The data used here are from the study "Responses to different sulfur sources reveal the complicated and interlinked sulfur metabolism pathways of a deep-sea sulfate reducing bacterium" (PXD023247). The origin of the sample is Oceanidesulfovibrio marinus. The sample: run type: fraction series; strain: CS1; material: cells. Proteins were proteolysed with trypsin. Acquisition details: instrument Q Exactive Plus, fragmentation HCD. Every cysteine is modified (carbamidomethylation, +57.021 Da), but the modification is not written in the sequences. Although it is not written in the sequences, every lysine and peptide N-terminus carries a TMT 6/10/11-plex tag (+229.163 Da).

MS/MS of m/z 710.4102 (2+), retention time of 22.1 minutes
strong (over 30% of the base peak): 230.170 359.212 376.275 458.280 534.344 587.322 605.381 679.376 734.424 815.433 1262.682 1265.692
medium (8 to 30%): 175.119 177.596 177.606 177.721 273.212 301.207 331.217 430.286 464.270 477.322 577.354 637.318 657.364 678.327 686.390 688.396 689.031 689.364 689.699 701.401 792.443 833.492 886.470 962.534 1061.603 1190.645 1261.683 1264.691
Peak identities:
y1+ +K	376.275
y2+ +T	477.322
y3+ +G	534.344
y4+ +A	605.381
y5+ +E	734.424
y6+ +V	833.492
y7+ +E	962.534
y8+ +V	1061.603
b1+ +E	359.212
b2+ +V	458.280
b3+ +E	587.322
b4+ +V	686.390
b5+ +E	815.433
b6+ +A	886.470
a1+	331.217
a2+	430.286
parent-H2O++	701.401
cleaved tag	230.170
Ranked matches:
* EVEVEAGTK: very strong, 99%
Chemical formula: C56[13C]8H108N12[15N]2O21
Precursor error: +2.5 ppm
Bonds covered: 8 of 8
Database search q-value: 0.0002
Source protein: NADH-quinone oxidoreductase (nuoG, A0ABX6NFY8)